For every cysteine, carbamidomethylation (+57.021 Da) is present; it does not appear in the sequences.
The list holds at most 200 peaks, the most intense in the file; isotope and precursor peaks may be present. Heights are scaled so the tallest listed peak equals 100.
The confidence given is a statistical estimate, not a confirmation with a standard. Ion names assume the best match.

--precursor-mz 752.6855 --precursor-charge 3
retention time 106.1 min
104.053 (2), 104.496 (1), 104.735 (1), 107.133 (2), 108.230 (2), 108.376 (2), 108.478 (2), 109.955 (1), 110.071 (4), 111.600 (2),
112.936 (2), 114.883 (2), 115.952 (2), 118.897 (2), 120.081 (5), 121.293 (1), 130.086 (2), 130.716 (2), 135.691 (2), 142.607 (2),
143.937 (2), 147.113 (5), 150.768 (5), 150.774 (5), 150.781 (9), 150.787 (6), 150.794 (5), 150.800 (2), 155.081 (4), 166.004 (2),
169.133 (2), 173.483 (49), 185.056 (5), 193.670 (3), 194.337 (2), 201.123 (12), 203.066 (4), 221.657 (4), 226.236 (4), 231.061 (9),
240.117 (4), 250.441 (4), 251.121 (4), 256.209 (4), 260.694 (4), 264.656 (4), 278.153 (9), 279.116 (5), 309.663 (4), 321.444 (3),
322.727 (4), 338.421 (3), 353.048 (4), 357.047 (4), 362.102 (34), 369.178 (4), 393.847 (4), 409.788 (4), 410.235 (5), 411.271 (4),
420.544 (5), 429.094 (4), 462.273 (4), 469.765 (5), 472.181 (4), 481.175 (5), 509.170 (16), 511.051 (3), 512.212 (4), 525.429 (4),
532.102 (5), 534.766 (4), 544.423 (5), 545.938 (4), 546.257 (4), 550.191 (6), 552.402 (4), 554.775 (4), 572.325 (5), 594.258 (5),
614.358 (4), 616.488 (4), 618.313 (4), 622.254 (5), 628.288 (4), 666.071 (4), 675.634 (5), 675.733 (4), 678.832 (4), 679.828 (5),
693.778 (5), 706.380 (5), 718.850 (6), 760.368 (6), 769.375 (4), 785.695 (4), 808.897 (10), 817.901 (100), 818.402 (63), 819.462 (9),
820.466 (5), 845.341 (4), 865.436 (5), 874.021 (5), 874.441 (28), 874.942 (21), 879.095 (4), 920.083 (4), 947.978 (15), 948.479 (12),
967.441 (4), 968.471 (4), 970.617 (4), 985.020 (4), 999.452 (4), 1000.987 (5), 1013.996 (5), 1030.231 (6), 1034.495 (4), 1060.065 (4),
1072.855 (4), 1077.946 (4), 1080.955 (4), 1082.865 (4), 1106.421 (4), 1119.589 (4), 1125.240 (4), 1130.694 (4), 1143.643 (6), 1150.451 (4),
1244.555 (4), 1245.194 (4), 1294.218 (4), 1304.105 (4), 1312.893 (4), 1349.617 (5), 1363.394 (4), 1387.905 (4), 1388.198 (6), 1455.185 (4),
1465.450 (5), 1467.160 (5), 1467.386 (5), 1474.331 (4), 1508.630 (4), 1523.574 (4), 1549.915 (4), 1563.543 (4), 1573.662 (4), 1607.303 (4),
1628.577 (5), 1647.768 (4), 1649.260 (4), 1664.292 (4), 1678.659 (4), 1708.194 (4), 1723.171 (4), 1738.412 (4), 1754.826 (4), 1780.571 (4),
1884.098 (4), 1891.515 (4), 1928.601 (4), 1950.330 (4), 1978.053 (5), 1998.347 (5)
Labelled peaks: 147.113 (y1+), 278.153 (y2+), 718.850 (y13++), 769.375 (y14++), 817.901 (y15++), 874.441 (y16++), 947.978 (y17++), 231.061 (b2+), 362.102 (b3+), 509.170 (b4+), 622.254 (b5+), 130.086 (y1-NH3+), 760.368 (y14-H2O++), 808.897 (y15-H2O++), 865.436 (y16-H2O++), 203.066 (a2+), 481.175 (a4+), 594.258 (a5+), 104.053 (M immonium), 120.081 (F immonium), 818.402 (y15++ iso1), 874.942 (y16++ iso1), 948.479 (y17++ iso1)
Top hit: DDMFLPTGTDESDKLAEIMK
Chance of being right: 90%
Next best: none close
Mods: none | Elemental formula: C96H154N22O36S2 | Calculated mass: 2255.0338 Da | Precursor error: +0.4 ppm | Protein: Eukaryotic translation initiation factor 5A (CHLRE_02g097400v5, A8I297) | Protein positions: 113-132 | Organism: Chlamydomonas reinhardtii

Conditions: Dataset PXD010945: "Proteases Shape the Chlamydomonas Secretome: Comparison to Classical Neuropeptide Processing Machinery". The biological material was derived from Chlamydomonas reinhardtii. Sample conditions: material: soluble secretome of mating gametes; extract: SDS-PAGE gel slice, tryptic digest. Enzyme used for proteolysis: trypsin. Instrument: Orbitrap Fusion (fragmentation by HCD).